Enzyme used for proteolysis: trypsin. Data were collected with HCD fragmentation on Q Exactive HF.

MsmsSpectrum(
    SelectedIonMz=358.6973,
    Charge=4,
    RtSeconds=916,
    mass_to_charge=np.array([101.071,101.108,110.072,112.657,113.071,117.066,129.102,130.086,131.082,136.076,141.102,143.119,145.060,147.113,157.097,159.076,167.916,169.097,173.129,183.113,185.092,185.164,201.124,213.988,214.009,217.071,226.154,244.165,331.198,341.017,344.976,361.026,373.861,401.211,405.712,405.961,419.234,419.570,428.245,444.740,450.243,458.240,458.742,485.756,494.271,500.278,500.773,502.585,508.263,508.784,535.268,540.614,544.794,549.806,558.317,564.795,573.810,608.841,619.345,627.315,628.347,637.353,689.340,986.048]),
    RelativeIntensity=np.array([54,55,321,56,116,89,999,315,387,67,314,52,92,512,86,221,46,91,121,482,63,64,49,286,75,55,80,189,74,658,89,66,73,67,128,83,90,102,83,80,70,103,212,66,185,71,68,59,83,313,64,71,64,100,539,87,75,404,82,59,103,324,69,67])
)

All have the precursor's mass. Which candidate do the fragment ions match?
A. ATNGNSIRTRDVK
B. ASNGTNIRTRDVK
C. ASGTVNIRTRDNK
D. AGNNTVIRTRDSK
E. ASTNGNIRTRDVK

Select C (ASGTVNIRTRDNK).

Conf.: 0.99
Fragment assignments:
m/z 101.108: imm. K
m/z 129.102: y1-H2O+
m/z 130.086: y1-NH3+
m/z 131.082: y2++
m/z 147.113: y1+
m/z 159.076: b2+
m/z 508.784: y8++
m/z 549.806: y9-NH3++
m/z 558.317: y9++
m/z 608.841: y10++
m/z 628.347: y11-H2O++
m/z 637.353: y11++